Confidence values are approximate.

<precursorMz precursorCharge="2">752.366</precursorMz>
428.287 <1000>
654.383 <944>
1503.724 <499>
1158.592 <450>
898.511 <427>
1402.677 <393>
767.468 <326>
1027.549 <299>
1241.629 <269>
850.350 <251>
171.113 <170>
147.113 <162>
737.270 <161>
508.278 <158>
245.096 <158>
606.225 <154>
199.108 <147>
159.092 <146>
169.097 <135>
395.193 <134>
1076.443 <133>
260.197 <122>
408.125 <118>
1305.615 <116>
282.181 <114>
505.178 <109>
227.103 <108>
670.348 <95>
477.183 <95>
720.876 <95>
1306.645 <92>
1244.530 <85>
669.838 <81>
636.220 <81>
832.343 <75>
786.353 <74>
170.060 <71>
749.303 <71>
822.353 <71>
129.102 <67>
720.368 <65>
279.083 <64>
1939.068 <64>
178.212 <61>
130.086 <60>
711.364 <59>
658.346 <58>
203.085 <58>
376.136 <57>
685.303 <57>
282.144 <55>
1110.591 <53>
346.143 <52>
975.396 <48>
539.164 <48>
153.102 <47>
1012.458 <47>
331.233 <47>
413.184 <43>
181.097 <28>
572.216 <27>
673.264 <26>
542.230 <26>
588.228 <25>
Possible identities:
1. TPM[Oxidation]MEMLPEPAIK 0.99
Mods: oxidation on M3; Chemical formula: C65H110N14O20S3; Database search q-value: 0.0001; Protein match: 3-hydroxyacyl-CoA dehydrogenase type-2 (LOC113494026, A0A7E5VID2); Position in protein: 197-209; Order not shown by the fragments: P8-E9
Explained peaks:
  147.113 y1
  260.197 y2
  331.233 y3
  428.287 y4
  654.383 y6
  767.468 y7
  898.511 y8
  1027.549 y9
  1158.592 y10
  1305.615 y11
  1402.677 y12
  199.108 b2
  346.143 b3
  477.183 b4
  606.225 b5
  737.270 b6
  850.350 b7
  1076.443 b9
  1244.530 b11
  129.102 y1-H2O
  130.086 y1-NH3
  1241.629 y11-CH4SO
  181.097 b2-H2O
  282.144 b3-CH4SO
  413.184 b4-CH4SO
  542.230 b5-CH4SO
  673.264 b6-CH4SO
  786.353 b7-CH4SO
  832.343 b7-H2O
  171.113 a2
  822.353 a7
  720.368 precursor-CH4SO(2+)
  1503.724 precursor
  169.097 int(PA)
  227.103 int(PE)
  245.096 int(PM[Oxidation])
  279.083 int(M[Oxidation]M)
  282.181 int(PAI)
  376.136 int(PM[Oxidation]M)
  395.193 int(PEPA)
  408.125 int(M[Oxidation]ME)
  505.178 int(PM[Oxidation]ME)
  508.278 int(PEPAI)
  539.164 int(M[Oxidation]MEM)
  636.220 int(PM[Oxidation]MEM)
  749.303 int(PM[Oxidation]MEML)
  720.876 precursor-CH4SO(2+)+i

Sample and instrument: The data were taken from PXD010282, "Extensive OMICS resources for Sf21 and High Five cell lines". Species listed for the study: Spodoptera frugiperda and Trichoplusia ni. Sample details: strain: High Five; material: cells; extract: tryptic peptides, high pH reversed-phase prefractionated; method: MaxQuant Andromeda peak list, HCD FTMS. Digestion enzyme: trypsin. Where isotope peaks gave a fragment's charge, it was converted to its singly charged m/z.